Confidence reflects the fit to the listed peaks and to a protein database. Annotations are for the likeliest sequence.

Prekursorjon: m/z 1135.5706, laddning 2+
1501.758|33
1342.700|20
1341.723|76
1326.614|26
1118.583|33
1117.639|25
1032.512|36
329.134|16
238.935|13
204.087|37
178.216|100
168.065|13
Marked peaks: 1032.51 is y12; 1341.72 is y15; 1501.76 is y16
Candidate peptides:
1) AGKPAC(+57.02)ALC(+57.02)PLVGGTSTGGPATAR (prob. 0.60)
2) another sequence or form (prob. 0.40)
Precursor neutral mass: 2269.127 Da

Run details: The biological source of the sample is Homo sapiens. Sample conditions: material: retinal pigment epithelium, organelle-enriched fraction; clinical group: no AMD (Minnesota Grading System stage 1). enzyme=trypsin. These spectra were measured on Orbitrap Fusion Lumos.